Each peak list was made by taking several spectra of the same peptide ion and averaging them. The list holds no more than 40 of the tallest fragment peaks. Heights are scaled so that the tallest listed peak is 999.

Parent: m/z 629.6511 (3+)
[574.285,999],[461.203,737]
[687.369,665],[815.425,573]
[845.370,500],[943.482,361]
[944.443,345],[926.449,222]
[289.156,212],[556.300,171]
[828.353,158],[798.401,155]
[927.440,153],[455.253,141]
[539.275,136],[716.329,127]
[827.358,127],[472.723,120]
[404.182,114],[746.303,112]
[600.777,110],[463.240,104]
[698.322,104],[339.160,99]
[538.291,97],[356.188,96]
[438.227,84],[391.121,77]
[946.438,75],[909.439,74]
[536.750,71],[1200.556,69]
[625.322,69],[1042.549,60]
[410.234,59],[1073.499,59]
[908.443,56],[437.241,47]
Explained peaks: y2 (289.156), y3 (404.182), y4 (461.203), y5 (574.285), y6 (687.369), y7 (815.425), y8 (943.482), y9 (1042.549), b3 (356.188), b4 (455.253), b5 (556.300), b6 (716.329), b7 (845.370), b8 (944.443), b10 (1200.556), y7-NH3 (798.401), b3-NH3 (339.160), b4-H2O (437.241), b4-NH3 (438.227), b5-H2O (538.291), b5-NH3 (539.275), b6-H2O (698.322), b7-H2O (827.358), b7-NH3 (828.353), int(TC[Carbamidomethyl]E) (391.121)
ID: QINVTC[Carbamidomethyl]EVQQLLGN[Deamidated]NR (90%) / QINVTC[Carbamidomethyl]EVQQLLGNN[Deamidated]R (10%)
Elemental formula: C77H131N25O28S
Calculated mass: 1885.9316 Da
Intensity explained: 83%
Backbone bonds with an ion: 12 of 15
Source protein: ATP synthase subunit beta, chloroplastic (atpB, P00827)

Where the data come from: This sample is of Zea mays origin. Fragmentation mode: CID.